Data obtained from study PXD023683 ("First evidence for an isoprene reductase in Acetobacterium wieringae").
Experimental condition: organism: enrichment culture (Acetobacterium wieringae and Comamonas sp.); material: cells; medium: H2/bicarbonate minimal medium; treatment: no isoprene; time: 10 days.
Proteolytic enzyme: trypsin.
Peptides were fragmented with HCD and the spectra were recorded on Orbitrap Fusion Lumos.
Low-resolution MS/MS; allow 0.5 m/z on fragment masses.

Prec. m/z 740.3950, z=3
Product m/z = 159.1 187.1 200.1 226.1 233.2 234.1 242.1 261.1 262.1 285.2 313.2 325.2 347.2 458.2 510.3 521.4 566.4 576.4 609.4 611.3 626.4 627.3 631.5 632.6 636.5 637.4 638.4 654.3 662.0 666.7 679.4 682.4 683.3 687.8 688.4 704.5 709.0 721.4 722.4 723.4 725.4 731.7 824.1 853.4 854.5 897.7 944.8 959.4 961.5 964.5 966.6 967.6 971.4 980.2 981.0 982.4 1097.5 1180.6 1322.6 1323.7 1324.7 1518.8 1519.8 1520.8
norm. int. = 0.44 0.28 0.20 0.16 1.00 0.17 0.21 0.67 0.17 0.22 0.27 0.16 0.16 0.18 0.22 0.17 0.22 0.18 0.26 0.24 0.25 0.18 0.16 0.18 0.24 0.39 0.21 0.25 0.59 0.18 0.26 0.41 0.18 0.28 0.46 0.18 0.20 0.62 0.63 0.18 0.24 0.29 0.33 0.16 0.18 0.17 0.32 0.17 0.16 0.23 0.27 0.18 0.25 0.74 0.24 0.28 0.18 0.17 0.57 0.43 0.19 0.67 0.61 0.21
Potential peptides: {"FLAGALKPVPQDNSVATYAEK": "99%"}
Monoisotopic mass: 2218.1634 Da | Precursor mass error: -0.1 ppm | Intensity explained: 41% | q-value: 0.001 | Neutral mass: 2218.163 Da | Order not fixed by the main ion series: F1-L2, G4-L6, P8-V9, P10-Q11, N13-V15, A19-K21
Peaks accounted for: 233.2 = a2; 261.1 = b2; 347.2 = y3; 510.3 = y4; 611.3 = y5; 662.0 = y12++; 682.4 = y6; 683.3 = y6 isotope; 824.1 = y15++; 897.7 = b9; 944.8 = y18++; 980.2 = y19++; 982.4 = y9; 1097.5 = y10; 1322.6 = y12; 1323.7 = y12 isotope; 1518.8 = y14; 1519.8 = y14 isotope